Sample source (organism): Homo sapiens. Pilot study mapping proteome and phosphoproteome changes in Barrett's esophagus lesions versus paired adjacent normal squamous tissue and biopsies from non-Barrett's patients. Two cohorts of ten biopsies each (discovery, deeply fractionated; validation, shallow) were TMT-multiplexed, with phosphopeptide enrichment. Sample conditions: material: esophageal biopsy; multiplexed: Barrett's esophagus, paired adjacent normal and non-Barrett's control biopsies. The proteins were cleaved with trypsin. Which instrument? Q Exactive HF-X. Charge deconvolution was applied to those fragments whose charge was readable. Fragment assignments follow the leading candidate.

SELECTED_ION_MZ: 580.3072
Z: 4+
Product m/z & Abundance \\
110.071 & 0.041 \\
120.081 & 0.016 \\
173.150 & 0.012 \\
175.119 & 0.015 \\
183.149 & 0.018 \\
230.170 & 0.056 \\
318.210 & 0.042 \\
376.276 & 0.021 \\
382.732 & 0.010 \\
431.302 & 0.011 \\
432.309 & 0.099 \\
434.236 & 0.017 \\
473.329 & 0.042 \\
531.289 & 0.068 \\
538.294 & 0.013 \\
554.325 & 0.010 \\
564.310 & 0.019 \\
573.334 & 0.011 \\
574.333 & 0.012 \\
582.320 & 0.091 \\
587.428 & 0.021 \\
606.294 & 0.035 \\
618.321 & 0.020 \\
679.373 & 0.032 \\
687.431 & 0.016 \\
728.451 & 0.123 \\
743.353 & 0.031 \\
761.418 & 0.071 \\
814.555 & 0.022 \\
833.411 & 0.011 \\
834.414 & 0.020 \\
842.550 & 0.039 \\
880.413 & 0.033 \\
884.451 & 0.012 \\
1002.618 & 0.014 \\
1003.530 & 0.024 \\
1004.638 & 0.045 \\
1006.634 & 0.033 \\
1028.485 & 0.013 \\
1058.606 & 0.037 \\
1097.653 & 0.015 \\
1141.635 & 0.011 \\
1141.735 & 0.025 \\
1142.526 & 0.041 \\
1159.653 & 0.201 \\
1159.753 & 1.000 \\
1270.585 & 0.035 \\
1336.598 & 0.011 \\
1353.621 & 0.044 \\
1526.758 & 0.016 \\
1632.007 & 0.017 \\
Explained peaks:
* 376.276 = y1+ +K(tmt)
* 761.418 = y4+ +PC(cam)Q
* 1526.758 = y11+
* 582.320 = b3+ +(tmt)-HTN
* 679.373 = b4+ +P
* 564.310 = b3-H2O+
* 554.325 = a3+
* 110.071 = imm. H
* 230.170 = whole tag
Best match: (tmt)-HTNPIVENGQTHPC(cam)QK(tmt) (fairly confident, 90%)
Modifications: a TMT 6/10/11-plex tag on the N-terminus, carbamidomethylation on C14 and a TMT 6/10/11-plex tag on K16
Elemental formula: C93[13C]8H162N28[15N]2O30S
Mass error: -0.3 ppm
Explained intensity: 13%
Cleavages seen: 5 of 15
From protein: Transportin-3 (TNPO3, Q9Y5L0)
Position in protein: 621-636
Species: Homo sapiens
Precursor neutral mass: 2317.200 Da